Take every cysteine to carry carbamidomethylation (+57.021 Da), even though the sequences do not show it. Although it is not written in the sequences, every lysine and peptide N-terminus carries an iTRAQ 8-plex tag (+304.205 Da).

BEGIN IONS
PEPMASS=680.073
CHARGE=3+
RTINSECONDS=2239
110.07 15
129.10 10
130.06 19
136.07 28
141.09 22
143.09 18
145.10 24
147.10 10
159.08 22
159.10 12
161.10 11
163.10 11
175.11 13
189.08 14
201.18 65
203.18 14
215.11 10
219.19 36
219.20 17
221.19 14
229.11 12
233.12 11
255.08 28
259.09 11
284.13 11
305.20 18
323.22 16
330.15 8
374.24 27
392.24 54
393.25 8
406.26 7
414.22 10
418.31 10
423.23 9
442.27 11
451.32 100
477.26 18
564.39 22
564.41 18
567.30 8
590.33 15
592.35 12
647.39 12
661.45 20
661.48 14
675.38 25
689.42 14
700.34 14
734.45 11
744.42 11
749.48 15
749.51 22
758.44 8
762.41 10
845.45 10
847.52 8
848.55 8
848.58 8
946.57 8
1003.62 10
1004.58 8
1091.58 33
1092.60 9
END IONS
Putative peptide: SPWSTIDVVGQIK - confident, 99%
Formula: C79[13C]14H152N22[15N]2O26
Intensity explained: 26%
Cleavages seen: 8 of 12
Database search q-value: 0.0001
Observed mass: 2037.197 Da
Ion assignments: 392.24: b(1); 451.32: y(1); 564.41: y(2); 647.39: a(3); 675.38: b(3); 749.48: y(4); 762.41: b(4); 845.45: b(5)-H2O; 848.55: y(5); 1091.58: b(7)

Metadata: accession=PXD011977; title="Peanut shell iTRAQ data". Species: Arachis hypogaea. Recorded for this sample: run type: fraction series; material: shell; extract: high-pH reversed-phase peptide fraction; itraq channels: mixed treatment conditions. Proteins were proteolysed with trypsin. The data come from TripleTOF 5600.